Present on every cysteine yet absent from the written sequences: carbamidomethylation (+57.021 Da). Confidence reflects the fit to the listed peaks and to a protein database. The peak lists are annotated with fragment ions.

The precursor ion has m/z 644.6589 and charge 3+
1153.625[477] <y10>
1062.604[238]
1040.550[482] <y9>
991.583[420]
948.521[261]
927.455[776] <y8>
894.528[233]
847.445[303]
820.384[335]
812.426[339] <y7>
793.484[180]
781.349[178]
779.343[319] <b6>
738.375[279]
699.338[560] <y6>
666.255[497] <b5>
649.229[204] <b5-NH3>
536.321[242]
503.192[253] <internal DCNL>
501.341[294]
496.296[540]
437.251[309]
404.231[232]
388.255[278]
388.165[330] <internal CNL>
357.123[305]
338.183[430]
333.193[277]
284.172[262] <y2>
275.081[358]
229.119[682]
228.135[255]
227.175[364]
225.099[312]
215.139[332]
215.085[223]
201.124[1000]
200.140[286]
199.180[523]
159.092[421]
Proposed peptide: YDCNLIIIDLNSDVHK
Estimated confidence: 0.90
PTMs: only the fixed ones; Molecular formula: C84H134N22O28S; Error: +4.7 ppm; Share of listed intensity explained: 31%; Bonds covered: 7 of 15; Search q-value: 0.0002; Stretches of unproven order: Y1-L5, N11-V14, H15-K16
Probably mixed in: SHIVVSDMDANFIILQK/3 at m/z 644.01, with b2 225.099, b3 338.183, y3 388.255, b4 437.251, y4 501.341, b5 536.321, b7 738.375

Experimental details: Experimental condition: organism: Plasmodium falciparum; strain: NF54; extract: streptavidin pull-down of biotinylated proteins; method: nanoLC-MS/MS Orbitrap Exploris 480 DDA positive mode. Enzyme used for proteolysis: trypsin. Precursor fragmentation: HCD.